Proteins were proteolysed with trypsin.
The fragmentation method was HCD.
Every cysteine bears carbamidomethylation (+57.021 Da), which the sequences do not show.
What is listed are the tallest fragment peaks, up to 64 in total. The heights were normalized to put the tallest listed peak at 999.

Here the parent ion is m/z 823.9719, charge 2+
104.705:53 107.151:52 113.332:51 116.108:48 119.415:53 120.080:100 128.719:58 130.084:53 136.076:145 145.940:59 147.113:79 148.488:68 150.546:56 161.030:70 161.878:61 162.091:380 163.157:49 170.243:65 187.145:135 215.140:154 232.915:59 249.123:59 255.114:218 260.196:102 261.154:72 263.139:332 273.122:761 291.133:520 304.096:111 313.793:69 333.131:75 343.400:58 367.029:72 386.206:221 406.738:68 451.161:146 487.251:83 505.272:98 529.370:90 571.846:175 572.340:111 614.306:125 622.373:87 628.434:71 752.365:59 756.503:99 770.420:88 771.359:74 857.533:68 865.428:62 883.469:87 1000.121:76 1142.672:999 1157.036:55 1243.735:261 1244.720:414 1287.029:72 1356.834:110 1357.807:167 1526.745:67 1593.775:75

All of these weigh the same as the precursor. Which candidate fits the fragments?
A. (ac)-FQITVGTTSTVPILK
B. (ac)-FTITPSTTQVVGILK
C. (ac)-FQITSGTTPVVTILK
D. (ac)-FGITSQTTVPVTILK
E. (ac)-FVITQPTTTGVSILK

B

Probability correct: 99%
What each peak is:
  120.080 imm F
  130.084 y1-NH3
  147.113 y1
  162.091 a1
  187.145 int(TI-CO)
  215.140 int(TI)
  260.196 y2
  263.139 a2
  273.122 b2-H2O
  291.133 b2
  386.206 b3-H2O
  487.251 b4-H2O
  505.272 b4
  529.370 y5
  571.846 y11^2
  622.373 y12^2
  628.434 y6
  756.503 y7
  857.533 y8
  1142.672 y11
  1243.735 y12
  1356.834 y13